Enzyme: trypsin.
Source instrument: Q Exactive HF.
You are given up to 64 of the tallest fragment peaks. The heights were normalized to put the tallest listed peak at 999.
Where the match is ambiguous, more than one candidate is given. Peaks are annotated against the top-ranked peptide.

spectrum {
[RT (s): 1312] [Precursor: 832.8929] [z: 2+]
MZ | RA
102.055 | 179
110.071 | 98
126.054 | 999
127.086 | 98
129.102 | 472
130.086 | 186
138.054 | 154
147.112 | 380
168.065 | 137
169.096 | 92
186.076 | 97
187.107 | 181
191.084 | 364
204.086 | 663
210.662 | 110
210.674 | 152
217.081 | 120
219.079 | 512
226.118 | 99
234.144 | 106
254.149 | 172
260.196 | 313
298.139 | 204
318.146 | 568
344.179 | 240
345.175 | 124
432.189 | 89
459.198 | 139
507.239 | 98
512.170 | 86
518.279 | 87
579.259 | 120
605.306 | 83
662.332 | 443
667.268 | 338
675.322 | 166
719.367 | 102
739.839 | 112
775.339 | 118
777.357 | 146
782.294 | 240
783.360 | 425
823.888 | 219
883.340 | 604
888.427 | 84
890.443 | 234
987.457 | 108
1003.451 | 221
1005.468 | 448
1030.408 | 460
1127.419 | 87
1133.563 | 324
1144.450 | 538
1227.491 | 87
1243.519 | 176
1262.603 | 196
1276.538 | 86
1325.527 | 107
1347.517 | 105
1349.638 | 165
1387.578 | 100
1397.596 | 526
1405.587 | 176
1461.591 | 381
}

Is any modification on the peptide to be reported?
None.

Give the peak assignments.
y1 +K 147.112, y2 +L 260.196, y4 +EE 518.279, y5 +S 605.306, y6 +G 662.332, y7 +D 777.357, y8 +L 890.443, y9 +D 1005.468, y10 +K 1133.563, y11 +E 1262.603, y12 +S 1349.638, y12++ 675.322, y13++ +E 739.839, y14++ +S 783.360, b2 +VS 187.107, b7 775.339, b8 +L 888.427, b9 +D 1003.451, b12 +GSE 1276.538, b13 +E 1405.587, y1-H2O 129.102, y1-NH3 130.086, y9-H2O 987.457, b2-H2O 169.096, b3-H2O 298.139, b13-H2O 1387.578, precursor-H2O++ 823.888, int. SEK 345.175, immonium E 102.055

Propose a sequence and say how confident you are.
#1 VSESEKDLDGSEELK: very strong

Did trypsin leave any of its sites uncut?
1 in total, after K6.